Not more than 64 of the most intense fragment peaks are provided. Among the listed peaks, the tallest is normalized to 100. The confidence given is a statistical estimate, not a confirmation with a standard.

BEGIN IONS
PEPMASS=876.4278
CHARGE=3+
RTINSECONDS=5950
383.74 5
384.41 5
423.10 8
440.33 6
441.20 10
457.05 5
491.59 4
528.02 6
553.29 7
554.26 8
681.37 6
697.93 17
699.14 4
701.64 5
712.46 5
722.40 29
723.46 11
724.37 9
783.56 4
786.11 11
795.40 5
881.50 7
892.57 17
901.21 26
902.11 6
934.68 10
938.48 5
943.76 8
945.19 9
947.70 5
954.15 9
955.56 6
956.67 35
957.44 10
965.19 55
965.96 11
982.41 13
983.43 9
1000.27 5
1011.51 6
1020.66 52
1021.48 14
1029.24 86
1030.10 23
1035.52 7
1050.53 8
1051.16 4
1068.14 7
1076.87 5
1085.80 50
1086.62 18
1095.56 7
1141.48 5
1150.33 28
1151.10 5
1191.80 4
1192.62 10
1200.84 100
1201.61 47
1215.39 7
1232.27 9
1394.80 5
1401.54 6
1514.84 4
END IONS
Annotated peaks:
y6 2+: 383.74
y7: 881.50
y8: 982.41
y9: 1095.56
y12: 1394.80
y12 2+: 697.93
y15 2+: 901.21
y16 2+: 965.19
y17 2+: 1029.24
y18 2+: 1085.80
y19 2+: 1150.33
y20 2+: 1200.84
b8: 955.56
b4-H2O: 440.33
b5-H2O: 553.29
b5-NH3: 554.26
b6-H2O: 681.37
b8-NH3: 938.48
b12-H2O: 1401.54
b21-H2O 2+: 1232.27
b4-NH3 or y7 2+: 441.20
y8 13C: 983.43
Peptide: QVTEIQQQYDEGLITDGERYNK
ID confidence: high, 99%
Also possible: none found
Mods: none
Elemental formula: C112H175N31O42
Theoretical neutral mass: 2626.2511 Da
Error: +4.0 ppm
Matched intensity: 50%
Bond coverage: 12 of 21
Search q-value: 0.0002
Protein: DNA-directed RNA polymerase subunit beta' (rpoC, Q6MJ10)
Observed mass: 2626.262 Da
Order not fixed by the main ion series: Q1-V2, Y9-D10, E11-L13, G17-K22

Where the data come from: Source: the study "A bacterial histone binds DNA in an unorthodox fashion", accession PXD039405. Conditions of this sample: organism: Bdellovibrio bacteriovorus; material: cells; extract: sucrose gradient top fraction (soluble cytosolic proteins); method: LTQ Orbitrap Velos, CID, 120 min stepped gradient. Digestion of the proteins employed trypsin. The method of fragmentation was CID. Fragments were measured at unit resolution, so match them within 0.5 m/z.